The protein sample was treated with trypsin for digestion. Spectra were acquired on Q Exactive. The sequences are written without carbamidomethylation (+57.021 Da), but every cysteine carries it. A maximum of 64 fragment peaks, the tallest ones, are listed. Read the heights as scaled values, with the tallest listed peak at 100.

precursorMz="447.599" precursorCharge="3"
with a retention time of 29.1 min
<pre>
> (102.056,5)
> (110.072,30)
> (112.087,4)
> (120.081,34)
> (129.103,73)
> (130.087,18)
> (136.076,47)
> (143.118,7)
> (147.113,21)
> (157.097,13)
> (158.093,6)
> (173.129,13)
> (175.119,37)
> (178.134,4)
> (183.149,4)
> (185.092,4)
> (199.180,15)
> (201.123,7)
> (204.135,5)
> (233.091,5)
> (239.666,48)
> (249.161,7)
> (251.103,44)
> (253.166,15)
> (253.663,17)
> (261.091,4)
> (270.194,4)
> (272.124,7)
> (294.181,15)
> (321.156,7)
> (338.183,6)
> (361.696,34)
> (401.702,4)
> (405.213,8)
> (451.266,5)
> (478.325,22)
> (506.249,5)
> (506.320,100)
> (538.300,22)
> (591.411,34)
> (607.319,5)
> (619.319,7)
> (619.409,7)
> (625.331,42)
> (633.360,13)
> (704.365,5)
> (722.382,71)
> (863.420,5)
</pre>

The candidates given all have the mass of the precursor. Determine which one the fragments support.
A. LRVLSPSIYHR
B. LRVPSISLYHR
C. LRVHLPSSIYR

Choice C (LRVHLPSSIYR). Matching b and y ions: 3 for A, 3 for B and 11 for C.

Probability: 0.99
Explained peaks: b4 (506.32) | y6 (722.38) | immonium Y (136.08) | y5 (625.33) | y1 (175.12) | y6(2+) (361.70) | a5 (591.41) | immonium H (110.07) | a4 (478.33) | y4 (538.30) | b4(2+) (253.66) | b2-NH3 (253.17) | internal PS-CO (157.10) | internal SI-CO (173.13) | b5 (619.41) | y2-NH3 (321.16) | internal SI (201.12) | internal PSS (272.12) | y1-NH3 (158.09) | y2 (338.18) | y3 (451.27) | y5-H2O (607.32) | b2 (270.19) | internal PS (185.09) | immonium R-NH3 (112.09)